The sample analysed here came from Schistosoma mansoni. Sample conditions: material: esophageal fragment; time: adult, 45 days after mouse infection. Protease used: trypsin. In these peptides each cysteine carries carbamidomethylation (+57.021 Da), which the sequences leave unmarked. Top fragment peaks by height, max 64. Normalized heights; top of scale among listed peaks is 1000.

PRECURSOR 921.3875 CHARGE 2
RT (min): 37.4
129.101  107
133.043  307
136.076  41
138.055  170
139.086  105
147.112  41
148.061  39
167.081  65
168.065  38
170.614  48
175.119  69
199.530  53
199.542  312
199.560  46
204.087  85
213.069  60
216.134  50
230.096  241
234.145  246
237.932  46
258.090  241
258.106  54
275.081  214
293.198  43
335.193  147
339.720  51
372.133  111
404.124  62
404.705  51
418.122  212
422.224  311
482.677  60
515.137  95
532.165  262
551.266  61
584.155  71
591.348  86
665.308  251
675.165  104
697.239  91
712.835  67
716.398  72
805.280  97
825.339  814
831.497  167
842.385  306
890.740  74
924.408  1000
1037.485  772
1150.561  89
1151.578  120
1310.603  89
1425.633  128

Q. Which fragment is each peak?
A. y1 +K 147.11; y2 +S 234.15; y3 +T 335.19; y4 +S 422.22; y5 +E 551.27; y6 +N 665.31; y7 +C 825.34; y8 +V 924.41; y9 +L 1037.49; y11 +CL 1310.60; y12++ +N 712.84; b2 +CP 258.09; b3 +C 418.12; b4 +N 532.17; b6 +CL 805.28; y1-H2O 129.10; y2-H2O 216.13; b4-NH3 515.14; b5-NH3 675.17; a1 133.04; a2 230.10; internal CN 275.08; internal PCN 372.13; internal CNE 404.12

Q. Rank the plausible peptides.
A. CPCNCLLVCNESTSK
Probability: 99%

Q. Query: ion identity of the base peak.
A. m/z 924.408 is labelled y8, which refers to the last 8 residues (VCNESTSK), charge 1+.

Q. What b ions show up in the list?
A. b2, b3, b4 and b6.